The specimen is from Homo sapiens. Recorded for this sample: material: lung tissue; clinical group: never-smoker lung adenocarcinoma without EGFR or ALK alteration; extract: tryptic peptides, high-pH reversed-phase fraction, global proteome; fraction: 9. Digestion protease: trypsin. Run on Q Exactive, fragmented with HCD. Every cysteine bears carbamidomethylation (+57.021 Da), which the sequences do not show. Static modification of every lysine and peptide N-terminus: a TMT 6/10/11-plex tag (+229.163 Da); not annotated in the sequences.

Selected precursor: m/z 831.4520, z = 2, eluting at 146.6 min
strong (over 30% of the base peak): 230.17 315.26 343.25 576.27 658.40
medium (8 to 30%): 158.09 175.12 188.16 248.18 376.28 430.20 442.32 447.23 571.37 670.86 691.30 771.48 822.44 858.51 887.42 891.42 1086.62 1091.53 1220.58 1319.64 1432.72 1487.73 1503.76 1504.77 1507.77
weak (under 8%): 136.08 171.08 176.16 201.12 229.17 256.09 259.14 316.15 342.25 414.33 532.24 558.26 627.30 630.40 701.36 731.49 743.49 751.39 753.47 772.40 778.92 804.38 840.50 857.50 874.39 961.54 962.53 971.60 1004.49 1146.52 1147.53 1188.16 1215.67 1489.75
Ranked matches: {"LVESISLDENGTR": "very high, 99%"}
Mods: only the fixed ones | Monoisotopic mass: 1660.8835 Da | Error: +3.6 ppm | Taxon: Homo sapiens | Stretches of unproven order: N10-T12
What each peak is: 175.12: y1; 447.23: y4; 576.27: y5; 691.30: y6; 804.38: y7; 891.42: y8; 1004.49: y9; 1091.53: y10; 1220.58: y11; 1319.64: y12; 343.25: b1; 442.32: b2; 571.37: b3; 658.40: b4; 771.48: b5; 858.51: b6; 971.60: b7; 1086.62: b8; 1215.67: b9; 158.09: y1-17; 259.14: y2-17; 430.20: y4-17; 558.26: y5-18; 874.39: y8-17; 753.47: b5-18; 840.50: b6-18; 315.26: a1; 414.33: a2; 630.40: a4; 743.49: a5; 822.44: precursor-18(2+); 201.12: internal SI; 316.15: internal VES; 230.17: whole tag